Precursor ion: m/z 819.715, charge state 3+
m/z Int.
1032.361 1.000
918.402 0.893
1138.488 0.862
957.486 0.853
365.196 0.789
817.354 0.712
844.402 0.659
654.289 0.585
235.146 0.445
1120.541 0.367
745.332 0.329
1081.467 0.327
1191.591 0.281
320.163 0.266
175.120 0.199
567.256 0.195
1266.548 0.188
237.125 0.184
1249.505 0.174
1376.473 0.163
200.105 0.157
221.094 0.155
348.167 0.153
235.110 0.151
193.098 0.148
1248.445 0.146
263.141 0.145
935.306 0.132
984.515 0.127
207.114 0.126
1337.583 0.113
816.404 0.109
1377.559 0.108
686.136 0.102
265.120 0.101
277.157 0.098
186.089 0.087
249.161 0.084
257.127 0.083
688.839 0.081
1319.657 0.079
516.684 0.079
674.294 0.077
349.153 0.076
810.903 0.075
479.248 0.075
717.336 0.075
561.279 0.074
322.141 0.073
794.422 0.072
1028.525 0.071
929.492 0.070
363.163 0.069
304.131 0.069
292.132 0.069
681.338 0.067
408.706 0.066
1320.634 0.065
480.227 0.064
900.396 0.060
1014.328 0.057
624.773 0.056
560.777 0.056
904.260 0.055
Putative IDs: {"YGQSTHAVIYAQGYTYSSDW[Trp->Kynurenin]R": "highly likely, 90%"}
PTMs: oxidation to kynurenine on W20
Calculated monoisotopic mass: 2456.1033 Da
Cleavages seen: 17 of 20
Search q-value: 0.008
Precursor neutral mass: 2456.123 Da
Residues whose order the peaks leave open: Y1-G2, S4-H6
Interpreted peaks:
m/z 175.120: y1
m/z 186.089: int(GQ)
m/z 193.098: a2
m/z 200.105: int(AQ)
m/z 207.114: int(YA-CO)
m/z 221.094: b2
m/z 235.110: int(YA)
m/z 237.125: int(YT-CO)
m/z 249.161: int(IY-CO)
m/z 257.127: int(AQG)
m/z 265.120: int(YT)
m/z 277.157: int(IY)
m/z 304.131: int(GYT-H2O)
m/z 322.141: int(GYT)
m/z 348.167: y2-NH3
m/z 349.153: b3
m/z 365.196: y2
m/z 479.248: b9++
m/z 480.227: y3
m/z 560.777: b10++
m/z 561.279: b10++ M+1
m/z 567.256: y4
m/z 624.773: y10-H2O++
m/z 654.289: y5
m/z 674.294: b6
m/z 688.839: b13++
m/z 717.336: a7
m/z 745.332: b7
m/z 816.404: a8
m/z 817.354: y6
m/z 844.402: b8
m/z 900.396: y7-H2O
m/z 918.402: y7
m/z 929.492: a9
m/z 957.486: b9
m/z 1081.467: y8
m/z 1120.541: b10
m/z 1138.488: y9
m/z 1191.591: b11
m/z 1266.548: y10
m/z 1319.657: b12
m/z 1337.583: y11

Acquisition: Source species: Bombyx mori. Conditions of this sample: material: whole animal; time: egg, freshly laid (white); stage: egg. The proteins were cleaved with trypsin. Peptides were fragmented with HCD and the spectra were recorded on Orbitrap Exploris 480.